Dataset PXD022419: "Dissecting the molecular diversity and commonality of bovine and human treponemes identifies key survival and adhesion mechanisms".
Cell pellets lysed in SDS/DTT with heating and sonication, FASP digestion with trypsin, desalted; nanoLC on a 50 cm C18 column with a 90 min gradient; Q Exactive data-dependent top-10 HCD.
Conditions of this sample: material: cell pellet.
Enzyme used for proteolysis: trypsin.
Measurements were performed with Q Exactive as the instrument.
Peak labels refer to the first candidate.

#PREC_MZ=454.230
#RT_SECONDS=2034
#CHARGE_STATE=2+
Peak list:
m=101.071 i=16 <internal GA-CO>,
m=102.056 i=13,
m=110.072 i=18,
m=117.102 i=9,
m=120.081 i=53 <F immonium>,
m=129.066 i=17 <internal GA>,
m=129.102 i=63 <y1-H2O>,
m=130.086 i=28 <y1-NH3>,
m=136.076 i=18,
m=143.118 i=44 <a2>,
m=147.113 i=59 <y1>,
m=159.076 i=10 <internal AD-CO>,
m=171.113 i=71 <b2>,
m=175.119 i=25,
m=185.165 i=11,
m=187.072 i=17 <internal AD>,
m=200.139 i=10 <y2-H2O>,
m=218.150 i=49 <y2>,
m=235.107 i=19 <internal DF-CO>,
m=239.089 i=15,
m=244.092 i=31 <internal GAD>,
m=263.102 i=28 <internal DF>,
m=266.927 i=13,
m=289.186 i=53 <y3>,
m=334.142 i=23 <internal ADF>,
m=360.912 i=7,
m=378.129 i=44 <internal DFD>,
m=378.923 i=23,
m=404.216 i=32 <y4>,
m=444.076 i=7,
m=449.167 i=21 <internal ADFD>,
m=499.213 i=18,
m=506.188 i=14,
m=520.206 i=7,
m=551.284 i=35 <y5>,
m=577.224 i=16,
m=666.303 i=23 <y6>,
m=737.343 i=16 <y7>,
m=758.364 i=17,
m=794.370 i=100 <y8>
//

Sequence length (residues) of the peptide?
9 residues long.

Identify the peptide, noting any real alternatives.
#1 LGADFDAAK: confident, 99%

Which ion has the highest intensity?
The signal at m/z 794.370 corresponds to y8, namely the last 8 residues (GADFDAAK), charge 1+.

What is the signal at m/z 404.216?
That peak, m/z 404.216, is y4: the last 4 residues (DAAK), charge 1+.

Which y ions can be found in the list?
y1, y2, y3, y4, y5, y6, y7 and y8.

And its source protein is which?
Transporter (FUT82_04500, A0A0B7GXT0, Treponema phagedenis), residues 160 to 168.